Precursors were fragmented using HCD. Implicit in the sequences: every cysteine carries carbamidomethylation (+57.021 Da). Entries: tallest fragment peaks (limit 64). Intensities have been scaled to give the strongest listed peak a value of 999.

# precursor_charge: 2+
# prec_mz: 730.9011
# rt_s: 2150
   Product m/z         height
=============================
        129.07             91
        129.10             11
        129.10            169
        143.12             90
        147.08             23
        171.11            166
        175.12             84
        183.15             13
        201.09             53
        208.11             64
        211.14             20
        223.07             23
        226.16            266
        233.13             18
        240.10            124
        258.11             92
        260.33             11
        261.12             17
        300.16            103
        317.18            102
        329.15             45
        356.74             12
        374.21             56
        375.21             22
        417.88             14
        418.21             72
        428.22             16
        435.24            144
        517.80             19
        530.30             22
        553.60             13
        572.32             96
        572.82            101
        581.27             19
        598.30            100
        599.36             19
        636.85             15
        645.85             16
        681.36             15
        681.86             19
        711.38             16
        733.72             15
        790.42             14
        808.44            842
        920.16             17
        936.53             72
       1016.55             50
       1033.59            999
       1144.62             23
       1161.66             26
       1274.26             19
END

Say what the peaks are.
175.12 y1+ +R
435.24 y3+ +PY
598.30 y4+ +Y
711.38 y5+ +L
808.44 y6+ +P
936.53 y7+ +K
1033.59 y8+ +P
1161.66 y9+ +Q
645.85 y10++ +E
681.36 y11++ +A
171.11 b2+ +VA
300.16 b3+ +E
428.22 b4+ +Q
418.21 y3-NH3+
581.27 y4-NH3+
1016.55 y8-NH3+
1144.62 y9-NH3+
636.85 y10-H2O++
143.12 a2+
183.15 int. PL-CO
201.09 int. AE
211.14 int. PL
226.16 int. PK
233.13 int. YP-CO
240.10 int. EQ-H2O
258.11 int. EQ
261.12 int. YP
329.15 int. AEQ
374.21 int. PLY
681.86 y11++ 13C

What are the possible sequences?
VAEQPKPLYPYR
Confidence in the match: 0.99

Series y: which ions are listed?
y1, y3, y4, y5, y6, y7, y8, y9, y10 and y11.